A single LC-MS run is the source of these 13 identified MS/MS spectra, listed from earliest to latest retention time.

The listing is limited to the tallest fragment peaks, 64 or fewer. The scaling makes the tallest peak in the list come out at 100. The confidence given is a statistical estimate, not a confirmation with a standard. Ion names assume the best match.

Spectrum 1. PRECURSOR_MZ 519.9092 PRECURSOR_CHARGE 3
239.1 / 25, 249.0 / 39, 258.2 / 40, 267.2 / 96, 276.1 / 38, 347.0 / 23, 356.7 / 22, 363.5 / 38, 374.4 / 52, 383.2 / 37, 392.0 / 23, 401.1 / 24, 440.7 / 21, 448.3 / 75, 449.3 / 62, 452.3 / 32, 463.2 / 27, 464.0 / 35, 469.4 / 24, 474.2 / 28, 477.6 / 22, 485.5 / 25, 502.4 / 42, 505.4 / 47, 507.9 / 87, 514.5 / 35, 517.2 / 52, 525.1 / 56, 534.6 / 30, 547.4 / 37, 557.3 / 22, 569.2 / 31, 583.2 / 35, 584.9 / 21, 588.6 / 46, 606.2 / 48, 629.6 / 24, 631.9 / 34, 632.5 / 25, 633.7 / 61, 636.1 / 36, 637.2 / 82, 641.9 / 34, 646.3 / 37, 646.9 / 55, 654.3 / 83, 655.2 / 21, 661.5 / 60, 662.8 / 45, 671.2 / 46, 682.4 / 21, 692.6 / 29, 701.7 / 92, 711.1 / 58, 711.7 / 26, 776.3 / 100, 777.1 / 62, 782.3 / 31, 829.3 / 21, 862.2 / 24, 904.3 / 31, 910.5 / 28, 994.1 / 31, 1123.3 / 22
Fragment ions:
m/z 276.1: y2
m/z 347.0: y3
m/z 448.3: y4
m/z 547.4: y5
m/z 661.5: y6
m/z 776.3: y7
m/z 517.2: y9^2
m/z 646.3: y12^2
m/z 711.1: y13^2
m/z 267.2: b2
m/z 525.1: b5
m/z 654.3: b6
m/z 782.3: b7
m/z 392.0: b7^2
m/z 606.2: b11^2
m/z 641.9: b12^2
m/z 239.1: a2
m/z 655.2: b6 iso1
Possible identities:
* HESGNEKDNVTAEK | almost certain
Backbone bonds with an ion: 10 of 13
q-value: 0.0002

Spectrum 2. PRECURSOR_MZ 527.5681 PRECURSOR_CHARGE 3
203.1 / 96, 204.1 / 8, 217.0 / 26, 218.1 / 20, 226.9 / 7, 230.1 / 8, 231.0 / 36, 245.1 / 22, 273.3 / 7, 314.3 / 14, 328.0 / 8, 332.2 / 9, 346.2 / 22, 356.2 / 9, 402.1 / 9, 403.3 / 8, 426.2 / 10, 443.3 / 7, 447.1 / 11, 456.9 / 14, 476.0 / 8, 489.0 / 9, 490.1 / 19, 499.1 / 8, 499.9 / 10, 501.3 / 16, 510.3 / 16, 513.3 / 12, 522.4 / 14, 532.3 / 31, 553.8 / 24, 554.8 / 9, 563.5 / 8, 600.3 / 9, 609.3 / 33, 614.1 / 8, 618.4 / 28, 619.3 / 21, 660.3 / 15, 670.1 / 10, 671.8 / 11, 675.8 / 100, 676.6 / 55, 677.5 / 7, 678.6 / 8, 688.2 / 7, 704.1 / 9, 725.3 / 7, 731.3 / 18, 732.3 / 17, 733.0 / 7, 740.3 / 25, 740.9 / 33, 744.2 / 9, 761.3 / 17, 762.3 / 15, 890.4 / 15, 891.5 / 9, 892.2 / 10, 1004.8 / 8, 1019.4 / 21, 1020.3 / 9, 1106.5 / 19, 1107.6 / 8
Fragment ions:
m/z 218.1: y2
m/z 332.2: y3
m/z 532.3: y5
m/z 660.3: y6
m/z 761.3: y7
m/z 890.4: y8
m/z 1019.4: y9
m/z 510.3: y9^2
m/z 1106.5: y10
m/z 553.8: y10^2
m/z 618.4: y11^2
m/z 675.8: y12^2
m/z 740.3: y13^2
m/z 231.0: b2
m/z 609.3: y11-18^2
m/z 328.0: b3-18
m/z 203.1: a2
m/z 447.1: a4
m/z 346.2: b3 or b6^2
m/z 891.5: y8 iso1
m/z 1020.3: y9 iso1
m/z 1107.6: y10 iso1
Possible identities:
* TEDESEETKEANAK | almost certain
Backbone bonds with an ion: 11 of 13
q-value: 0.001

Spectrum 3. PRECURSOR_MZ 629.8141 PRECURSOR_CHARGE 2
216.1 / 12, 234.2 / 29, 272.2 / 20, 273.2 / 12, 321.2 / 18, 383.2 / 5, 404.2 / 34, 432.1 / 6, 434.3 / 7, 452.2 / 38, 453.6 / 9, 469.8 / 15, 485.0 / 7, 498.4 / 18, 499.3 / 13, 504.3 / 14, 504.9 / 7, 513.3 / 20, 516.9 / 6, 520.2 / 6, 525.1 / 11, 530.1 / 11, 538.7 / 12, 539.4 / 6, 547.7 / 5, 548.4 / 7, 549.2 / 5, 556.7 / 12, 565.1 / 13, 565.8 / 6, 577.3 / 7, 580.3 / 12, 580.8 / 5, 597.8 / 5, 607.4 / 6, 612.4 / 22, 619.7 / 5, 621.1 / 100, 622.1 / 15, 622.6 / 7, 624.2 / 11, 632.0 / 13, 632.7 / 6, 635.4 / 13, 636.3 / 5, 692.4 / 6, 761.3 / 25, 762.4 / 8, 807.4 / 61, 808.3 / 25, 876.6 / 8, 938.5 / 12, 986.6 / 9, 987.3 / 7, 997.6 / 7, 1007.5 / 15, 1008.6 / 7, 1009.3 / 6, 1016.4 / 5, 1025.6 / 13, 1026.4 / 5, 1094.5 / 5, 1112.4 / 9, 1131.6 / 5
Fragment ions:
m/z 234.2: y2
m/z 321.2: y3
m/z 452.2: y4
m/z 624.2: y6
m/z 761.3: y7
m/z 516.9: y9^2
m/z 383.2: b3
m/z 498.4: b4
m/z 635.4: b5
m/z 692.4: b6
m/z 807.4: b7
m/z 404.2: b7^2
m/z 938.5: b8
m/z 469.8: b8^2
m/z 1025.6: b9
m/z 513.3: b9^2
m/z 1112.4: b10
m/z 216.1: y2-18
m/z 434.3: y4-18
m/z 1007.5: b9-18
m/z 1094.5: b10-18
m/z 997.6: a9
m/z 621.1: precursor-18^2
m/z 636.3: b5 iso1
m/z 762.4: y7 iso1
m/z 808.3: b7 iso1
Possible identities:
* IIRDHGDMSSK | almost certain
Backbone bonds with an ion: 9 of 10
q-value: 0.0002

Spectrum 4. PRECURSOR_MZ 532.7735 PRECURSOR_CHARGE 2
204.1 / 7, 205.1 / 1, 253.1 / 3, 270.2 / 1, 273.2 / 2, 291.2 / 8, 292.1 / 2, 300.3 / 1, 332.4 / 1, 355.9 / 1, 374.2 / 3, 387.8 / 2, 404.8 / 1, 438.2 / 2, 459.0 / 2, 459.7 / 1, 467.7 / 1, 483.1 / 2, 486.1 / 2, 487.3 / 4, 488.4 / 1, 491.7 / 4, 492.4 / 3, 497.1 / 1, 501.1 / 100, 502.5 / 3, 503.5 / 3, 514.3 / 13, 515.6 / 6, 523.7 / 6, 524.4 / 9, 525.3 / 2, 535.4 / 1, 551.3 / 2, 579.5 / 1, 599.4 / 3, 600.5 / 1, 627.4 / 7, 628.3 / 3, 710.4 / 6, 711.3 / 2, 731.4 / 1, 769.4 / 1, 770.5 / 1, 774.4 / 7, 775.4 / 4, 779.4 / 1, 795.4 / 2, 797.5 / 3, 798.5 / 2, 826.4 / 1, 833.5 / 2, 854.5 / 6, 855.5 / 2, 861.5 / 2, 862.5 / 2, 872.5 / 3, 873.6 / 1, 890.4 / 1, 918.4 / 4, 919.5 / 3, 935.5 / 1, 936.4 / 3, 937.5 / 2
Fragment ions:
m/z 204.1: y2
m/z 291.2: y3
m/z 551.3: y5
m/z 795.4: y7
m/z 514.3: b4
m/z 627.4: b5
m/z 774.4: b6
m/z 861.5: b7
m/z 918.4: b8
m/z 253.1: b2-17
m/z 599.4: a5
m/z 628.3: b5 iso1
m/z 775.4: b6 iso1
Possible identities:
* LREDIM(ox)SGK | almost certain
Backbone bonds with an ion: 6 of 8
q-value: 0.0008

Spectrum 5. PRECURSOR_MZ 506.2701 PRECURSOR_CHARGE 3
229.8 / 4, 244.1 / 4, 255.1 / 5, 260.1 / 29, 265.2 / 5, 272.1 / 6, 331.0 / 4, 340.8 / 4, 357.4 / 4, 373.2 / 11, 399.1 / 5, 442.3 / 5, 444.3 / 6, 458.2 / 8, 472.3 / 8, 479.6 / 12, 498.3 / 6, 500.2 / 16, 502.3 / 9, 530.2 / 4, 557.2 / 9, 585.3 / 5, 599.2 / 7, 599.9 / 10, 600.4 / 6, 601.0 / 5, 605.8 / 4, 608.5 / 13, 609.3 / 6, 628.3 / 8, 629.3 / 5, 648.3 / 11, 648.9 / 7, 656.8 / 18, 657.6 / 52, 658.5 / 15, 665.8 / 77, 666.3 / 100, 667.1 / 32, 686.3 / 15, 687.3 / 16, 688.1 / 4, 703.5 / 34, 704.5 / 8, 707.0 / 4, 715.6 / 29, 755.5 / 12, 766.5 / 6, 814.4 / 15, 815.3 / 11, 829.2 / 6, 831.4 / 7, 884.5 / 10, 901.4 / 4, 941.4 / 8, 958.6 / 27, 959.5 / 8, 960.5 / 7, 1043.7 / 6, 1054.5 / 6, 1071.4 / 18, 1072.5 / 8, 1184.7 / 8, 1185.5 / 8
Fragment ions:
m/z 260.1: y2
m/z 373.2: y3
m/z 502.3: y4
m/z 703.5: y6
m/z 831.4: y7
m/z 530.2: y9^2
m/z 608.5: y10^2
m/z 666.3: y11^2
m/z 715.6: y12^2
m/z 458.2: b4
m/z 557.2: b5
m/z 686.3: b6
m/z 901.4: b8
m/z 656.8: y11-18^2
m/z 814.4: b7 or y7-17
m/z 704.5: y6 iso1
Possible identities:
* SVDRVEQSNELLK | almost certain
Backbone bonds with an ion: 11 of 12
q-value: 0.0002

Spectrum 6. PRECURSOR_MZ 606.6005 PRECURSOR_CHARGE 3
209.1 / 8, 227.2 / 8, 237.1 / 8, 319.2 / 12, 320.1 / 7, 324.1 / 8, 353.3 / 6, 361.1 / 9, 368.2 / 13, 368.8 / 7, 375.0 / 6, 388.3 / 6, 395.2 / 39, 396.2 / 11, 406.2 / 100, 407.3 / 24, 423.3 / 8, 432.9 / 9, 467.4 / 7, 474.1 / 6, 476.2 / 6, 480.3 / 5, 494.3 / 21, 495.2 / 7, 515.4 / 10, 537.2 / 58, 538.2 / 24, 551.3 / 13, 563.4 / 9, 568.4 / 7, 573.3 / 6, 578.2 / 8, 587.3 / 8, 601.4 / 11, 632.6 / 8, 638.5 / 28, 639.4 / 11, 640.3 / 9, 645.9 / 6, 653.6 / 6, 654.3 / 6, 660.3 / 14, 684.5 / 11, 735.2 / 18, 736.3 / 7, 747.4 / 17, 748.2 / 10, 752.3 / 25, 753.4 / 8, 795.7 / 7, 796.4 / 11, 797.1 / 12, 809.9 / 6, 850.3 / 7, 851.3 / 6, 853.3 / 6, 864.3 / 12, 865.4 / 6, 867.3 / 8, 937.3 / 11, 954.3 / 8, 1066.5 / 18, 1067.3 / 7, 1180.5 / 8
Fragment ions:
m/z 319.2: y3
m/z 406.2: y4
m/z 537.2: y5
m/z 752.3: y7
m/z 867.3: y8
m/z 954.3: y9
m/z 395.2: b3
m/z 494.3: b4
m/z 551.3: b5
m/z 864.3: b8
m/z 432.9: b8^2
m/z 1066.5: b10
m/z 1180.5: b11
m/z 388.3: y4-18
m/z 937.3: y9-17
m/z 467.4: b9-18^2
m/z 396.2: b3 iso1
m/z 407.3: y4 iso1
m/z 495.2: b4 iso1
m/z 538.2: y5 iso1
m/z 753.4: y7 iso1
m/z 865.4: b8 iso1
m/z 1067.3: b10 iso1
Possible identities:
* AWHVGPTDSDNTMSSGR | almost certain
Backbone bonds with an ion: 10 of 16
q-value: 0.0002

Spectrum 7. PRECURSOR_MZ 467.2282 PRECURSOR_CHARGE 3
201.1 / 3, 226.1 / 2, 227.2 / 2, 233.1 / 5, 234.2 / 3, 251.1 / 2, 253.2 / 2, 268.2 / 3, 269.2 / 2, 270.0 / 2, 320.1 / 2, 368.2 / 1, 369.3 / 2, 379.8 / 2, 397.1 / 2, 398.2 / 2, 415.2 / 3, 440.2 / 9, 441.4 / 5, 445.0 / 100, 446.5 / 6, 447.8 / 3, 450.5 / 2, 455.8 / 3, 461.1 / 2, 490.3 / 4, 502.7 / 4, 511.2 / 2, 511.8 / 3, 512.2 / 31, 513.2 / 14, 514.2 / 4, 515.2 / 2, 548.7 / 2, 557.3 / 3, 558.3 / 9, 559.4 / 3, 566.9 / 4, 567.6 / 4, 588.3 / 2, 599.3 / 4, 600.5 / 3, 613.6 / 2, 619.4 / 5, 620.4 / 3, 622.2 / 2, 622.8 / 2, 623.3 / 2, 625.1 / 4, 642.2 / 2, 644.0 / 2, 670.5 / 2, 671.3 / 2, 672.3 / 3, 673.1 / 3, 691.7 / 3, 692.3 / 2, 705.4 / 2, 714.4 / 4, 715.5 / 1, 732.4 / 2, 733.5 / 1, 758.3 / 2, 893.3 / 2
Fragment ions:
m/z 490.3: y3
m/z 619.4: y4
m/z 445.0: y6^2
m/z 566.9: y8^2
m/z 268.2: b2
m/z 512.2: b4
m/z 455.8: b7^2
m/z 558.3: y8-17^2 or y8-18^2
m/z 513.2: b4 iso1
Possible identities:
* (pyro)-QREDLREWER | almost certain
Backbone bonds with an ion: 4 of 9
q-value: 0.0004

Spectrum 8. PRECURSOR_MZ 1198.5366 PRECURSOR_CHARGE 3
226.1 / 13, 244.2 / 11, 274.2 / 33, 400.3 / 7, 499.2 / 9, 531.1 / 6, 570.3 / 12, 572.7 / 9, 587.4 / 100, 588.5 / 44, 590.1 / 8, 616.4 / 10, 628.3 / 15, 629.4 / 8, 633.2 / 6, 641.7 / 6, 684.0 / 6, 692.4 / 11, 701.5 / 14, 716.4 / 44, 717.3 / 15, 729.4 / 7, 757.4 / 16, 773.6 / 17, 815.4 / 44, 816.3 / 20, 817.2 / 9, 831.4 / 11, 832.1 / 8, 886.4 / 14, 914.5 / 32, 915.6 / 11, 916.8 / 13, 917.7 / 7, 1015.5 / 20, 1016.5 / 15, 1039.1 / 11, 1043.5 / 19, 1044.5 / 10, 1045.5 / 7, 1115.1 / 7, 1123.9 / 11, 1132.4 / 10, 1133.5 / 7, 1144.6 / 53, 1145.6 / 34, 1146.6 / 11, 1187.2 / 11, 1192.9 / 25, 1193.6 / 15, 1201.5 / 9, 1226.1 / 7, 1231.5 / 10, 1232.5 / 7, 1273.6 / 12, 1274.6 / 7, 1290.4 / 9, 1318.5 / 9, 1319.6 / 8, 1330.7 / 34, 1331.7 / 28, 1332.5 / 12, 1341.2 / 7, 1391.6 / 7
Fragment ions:
m/z 274.2: y2
m/z 587.4: y5
m/z 716.4: y6
m/z 815.4: y7
m/z 914.5: y8
m/z 1043.5: y9
m/z 1144.6: y10
m/z 1273.6: y11
m/z 1330.7: y12
m/z 773.6: y14^2
m/z 916.8: y17^2
m/z 1290.4: y24^2
m/z 244.2: b2
m/z 400.3: b3
m/z 628.3: b5
m/z 757.4: b6
m/z 886.4: b7
m/z 1015.5: b8
m/z 1231.5: b10
m/z 616.4: b10^2
m/z 1318.5: b11
m/z 1132.4: b20^2
m/z 570.3: y5-17
m/z 226.1: b2-18
m/z 729.4: a6
m/z 1391.6: a12
m/z 572.7: b9^2 or y10^2
m/z 1192.9: precursor-18^3
m/z 588.5: y5 iso1
m/z 629.4: b5 iso1
m/z 717.3: y6 iso1
m/z 816.3: y7 iso1
m/z 915.6: y8 iso1
m/z 1016.5: b8 iso1
m/z 1044.5: y9 iso1
m/z 1145.6: y10 iso1
m/z 1232.5: b10 iso1
m/z 1274.6: y11 iso1
m/z 1319.6: b11 iso1
m/z 1331.7: y12 iso1
Possible identities:
* WGRVEEEEESSTVNEGDDKSGETEVVEPSEVR | almost certain
Backbone bonds with an ion: 19 of 31
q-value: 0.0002

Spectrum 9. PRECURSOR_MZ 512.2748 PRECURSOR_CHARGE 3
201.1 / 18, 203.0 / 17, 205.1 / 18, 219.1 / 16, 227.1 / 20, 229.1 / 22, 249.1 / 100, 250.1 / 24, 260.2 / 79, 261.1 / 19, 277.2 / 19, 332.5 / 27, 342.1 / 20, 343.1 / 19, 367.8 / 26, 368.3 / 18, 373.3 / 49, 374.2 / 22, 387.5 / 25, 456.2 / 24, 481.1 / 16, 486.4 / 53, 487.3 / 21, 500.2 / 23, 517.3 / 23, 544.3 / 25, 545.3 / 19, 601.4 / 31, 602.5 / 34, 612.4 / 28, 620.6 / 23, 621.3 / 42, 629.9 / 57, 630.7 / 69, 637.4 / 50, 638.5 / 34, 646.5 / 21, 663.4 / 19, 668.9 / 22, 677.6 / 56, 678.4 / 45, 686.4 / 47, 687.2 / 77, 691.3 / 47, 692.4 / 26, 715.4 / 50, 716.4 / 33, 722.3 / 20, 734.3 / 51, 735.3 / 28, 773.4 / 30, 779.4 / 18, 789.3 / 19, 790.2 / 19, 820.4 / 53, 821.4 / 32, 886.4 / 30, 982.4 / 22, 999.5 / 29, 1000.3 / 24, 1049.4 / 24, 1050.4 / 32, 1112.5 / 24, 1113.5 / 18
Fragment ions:
m/z 260.2: y2
m/z 373.3: y3
m/z 486.4: y4
m/z 601.4: y5
m/z 715.4: y6
m/z 629.9: y10^2
m/z 686.4: y11^2
m/z 277.2: b2
m/z 691.3: b5
m/z 820.4: b6
m/z 1049.4: b8
m/z 544.3: b4-18
m/z 249.1: a2
m/z 692.4: b5 iso1
m/z 821.4: b6 iso1
Possible identities:
* YIREEENDLLIK | almost certain
Backbone bonds with an ion: 8 of 11
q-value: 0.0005

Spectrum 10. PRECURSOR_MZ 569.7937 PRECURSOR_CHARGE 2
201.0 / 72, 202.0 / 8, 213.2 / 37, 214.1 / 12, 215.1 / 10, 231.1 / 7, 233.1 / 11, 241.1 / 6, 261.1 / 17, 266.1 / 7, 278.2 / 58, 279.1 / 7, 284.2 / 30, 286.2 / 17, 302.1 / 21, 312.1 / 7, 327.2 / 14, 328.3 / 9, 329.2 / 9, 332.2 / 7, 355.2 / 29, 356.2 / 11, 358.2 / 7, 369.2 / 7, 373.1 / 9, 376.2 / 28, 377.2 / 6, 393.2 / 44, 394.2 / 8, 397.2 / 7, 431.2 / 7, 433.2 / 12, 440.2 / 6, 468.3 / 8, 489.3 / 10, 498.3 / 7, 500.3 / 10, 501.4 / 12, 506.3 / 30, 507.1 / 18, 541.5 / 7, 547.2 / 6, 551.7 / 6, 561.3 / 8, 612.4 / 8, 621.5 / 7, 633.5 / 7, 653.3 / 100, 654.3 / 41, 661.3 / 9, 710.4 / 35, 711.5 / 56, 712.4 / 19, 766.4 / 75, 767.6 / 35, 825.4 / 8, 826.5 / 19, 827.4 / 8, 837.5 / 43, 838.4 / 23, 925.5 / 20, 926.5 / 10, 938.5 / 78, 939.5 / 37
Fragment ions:
m/z 278.2: y2
m/z 393.2: y3
m/z 506.3: y4
m/z 653.3: y5
m/z 327.2: y5^2
m/z 766.4: y6
m/z 837.5: y7
m/z 938.5: y8
m/z 201.0: b2
m/z 302.1: b3
m/z 373.1: b4
m/z 633.5: b6
m/z 261.1: y2-17
m/z 376.2: y3-17
m/z 489.3: y4-17
m/z 284.2: b3-18
m/z 355.2: b4-18
m/z 468.3: b5-18
m/z 377.2: y3-17 iso1
m/z 394.2: y3 iso1
m/z 654.3: y5 iso1
m/z 767.6: y6 iso1
m/z 838.4: y7 iso1
m/z 939.5: y8 iso1
Possible identities:
* AETAIFIDMK | almost certain
Backbone bonds with an ion: 7 of 9
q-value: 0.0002

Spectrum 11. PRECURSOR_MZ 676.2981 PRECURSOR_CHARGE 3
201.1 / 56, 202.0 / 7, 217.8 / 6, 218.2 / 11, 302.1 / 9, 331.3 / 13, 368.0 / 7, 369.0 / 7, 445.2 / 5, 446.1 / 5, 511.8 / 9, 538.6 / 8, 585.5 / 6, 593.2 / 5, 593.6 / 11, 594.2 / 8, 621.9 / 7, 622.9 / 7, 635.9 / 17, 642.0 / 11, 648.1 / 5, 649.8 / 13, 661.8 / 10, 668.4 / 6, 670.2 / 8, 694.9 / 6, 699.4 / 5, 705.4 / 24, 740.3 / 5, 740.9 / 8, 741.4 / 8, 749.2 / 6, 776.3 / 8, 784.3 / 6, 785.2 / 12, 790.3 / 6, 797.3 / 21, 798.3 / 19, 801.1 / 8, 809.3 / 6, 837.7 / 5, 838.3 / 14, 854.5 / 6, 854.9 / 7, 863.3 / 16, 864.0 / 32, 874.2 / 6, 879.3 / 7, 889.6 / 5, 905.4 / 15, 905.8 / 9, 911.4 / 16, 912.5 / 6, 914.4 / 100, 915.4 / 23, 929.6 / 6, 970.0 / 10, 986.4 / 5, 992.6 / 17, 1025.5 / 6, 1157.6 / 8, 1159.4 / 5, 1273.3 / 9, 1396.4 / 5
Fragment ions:
m/z 218.2: y2
m/z 331.3: y3
m/z 740.3: y6
m/z 797.3: y7
m/z 911.4: y8
m/z 1157.6: y10
m/z 705.4: y12^2
m/z 740.9: y13^2
m/z 784.3: y14^2
m/z 863.3: y16^2
m/z 914.4: y17^2
m/z 201.1: b2
m/z 302.1: b3
m/z 905.8: b17^2
m/z 854.5: y16-18^2
m/z 912.5: y8 iso1
Possible identities:
* AETGTSAHDDMNGFFDIAK | almost certain
Backbone bonds with an ion: 11 of 18
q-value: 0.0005

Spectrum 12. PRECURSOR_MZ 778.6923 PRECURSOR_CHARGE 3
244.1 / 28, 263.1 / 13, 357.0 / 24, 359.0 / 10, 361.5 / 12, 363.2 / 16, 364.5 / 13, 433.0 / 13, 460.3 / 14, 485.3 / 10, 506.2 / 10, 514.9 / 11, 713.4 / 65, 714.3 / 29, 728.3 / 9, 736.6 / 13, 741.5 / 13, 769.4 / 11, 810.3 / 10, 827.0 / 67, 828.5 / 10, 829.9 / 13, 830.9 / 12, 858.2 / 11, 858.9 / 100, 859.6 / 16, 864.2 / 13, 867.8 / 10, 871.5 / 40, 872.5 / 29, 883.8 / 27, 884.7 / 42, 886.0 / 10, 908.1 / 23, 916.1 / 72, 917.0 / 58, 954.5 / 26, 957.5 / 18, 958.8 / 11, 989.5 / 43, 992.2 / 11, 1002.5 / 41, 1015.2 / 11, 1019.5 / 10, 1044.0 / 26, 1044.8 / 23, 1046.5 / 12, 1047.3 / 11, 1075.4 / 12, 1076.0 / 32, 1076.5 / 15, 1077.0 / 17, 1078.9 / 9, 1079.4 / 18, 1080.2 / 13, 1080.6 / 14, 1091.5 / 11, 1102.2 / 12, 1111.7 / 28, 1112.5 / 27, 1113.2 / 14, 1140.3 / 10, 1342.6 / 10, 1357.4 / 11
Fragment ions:
m/z 460.3: y3
m/z 713.4: y6
m/z 871.5: y8
m/z 1002.5: y9
m/z 728.3: y13^2
m/z 829.9: y15^2
m/z 858.9: y16^2
m/z 916.1: y17^2
m/z 989.5: y18^2
m/z 1075.4: y20^2
m/z 357.0: b4
m/z 714.3: y6 iso1
Possible identities:
* IAGDFDGGM(ox)LDSHMSAPVGVWR | highly likely
* IAGDFDGGMLDSHM(ox)SAPVGVWR | less likely
Positional isomers that this scan does not fully resolve.
Backbone bonds with an ion: 10 of 21

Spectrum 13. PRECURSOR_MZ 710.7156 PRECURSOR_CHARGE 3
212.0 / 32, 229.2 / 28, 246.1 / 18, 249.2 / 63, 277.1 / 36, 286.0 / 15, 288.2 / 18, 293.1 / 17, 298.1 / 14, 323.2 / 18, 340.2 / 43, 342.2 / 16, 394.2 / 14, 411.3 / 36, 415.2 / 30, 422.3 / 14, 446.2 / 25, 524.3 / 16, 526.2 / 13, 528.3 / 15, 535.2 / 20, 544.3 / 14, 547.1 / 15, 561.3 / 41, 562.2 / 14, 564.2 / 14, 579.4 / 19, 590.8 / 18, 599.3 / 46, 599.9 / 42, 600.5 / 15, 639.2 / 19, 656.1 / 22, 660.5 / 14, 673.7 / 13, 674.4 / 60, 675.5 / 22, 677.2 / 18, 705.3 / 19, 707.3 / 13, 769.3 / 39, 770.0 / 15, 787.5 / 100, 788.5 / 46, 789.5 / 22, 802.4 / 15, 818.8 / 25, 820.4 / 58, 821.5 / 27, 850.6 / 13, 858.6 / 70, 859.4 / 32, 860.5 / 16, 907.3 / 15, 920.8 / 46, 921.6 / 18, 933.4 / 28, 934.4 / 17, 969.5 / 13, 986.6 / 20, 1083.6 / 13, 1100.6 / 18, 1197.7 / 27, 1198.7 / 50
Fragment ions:
m/z 246.1: y2
m/z 446.2: y4
m/z 561.3: y5
m/z 674.4: y6
m/z 787.5: y7
m/z 858.6: y8
m/z 986.6: y9
m/z 1100.6: y10
m/z 1197.7: y11
m/z 599.3: y11^2
m/z 656.1: y12^2
m/z 770.0: y14^2
m/z 277.1: b2
m/z 535.2: b4
m/z 705.3: b6
m/z 820.4: b7
m/z 933.4: b8
m/z 229.2: y2-17
m/z 342.2: y3-17
m/z 544.3: y5-17
m/z 969.5: y9-17
m/z 1083.6: y10-17
m/z 802.4: b7-18
m/z 249.2: a2
m/z 562.2: y5 iso1
m/z 675.5: y6 iso1
m/z 788.5: y7 iso1
m/z 821.5: b7 iso1
m/z 859.4: y8 iso1
m/z 934.4: b8 iso1
Possible identities:
* IYEEGIDLPNQALIDSIVK | almost certain
Backbone bonds with an ion: 14 of 18
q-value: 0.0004

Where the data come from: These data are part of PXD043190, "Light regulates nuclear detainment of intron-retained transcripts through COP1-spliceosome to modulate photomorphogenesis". The sample under study is from Arabidopsis thaliana. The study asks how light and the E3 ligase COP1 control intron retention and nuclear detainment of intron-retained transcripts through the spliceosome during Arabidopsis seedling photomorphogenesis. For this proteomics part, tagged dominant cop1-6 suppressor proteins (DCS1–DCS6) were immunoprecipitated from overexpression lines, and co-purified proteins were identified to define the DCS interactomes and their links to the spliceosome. Recorded for this sample: genotype: DCS6 overexpression (YFP tag); treatment: immunoprecipitation bait DCS6 (YFP tag). The enzyme used for digestion was trypsin. Instrument used: Orbitrap Fusion. Fragmentation used: HCD. MS2 resolution: low (0.5 m/z tolerance).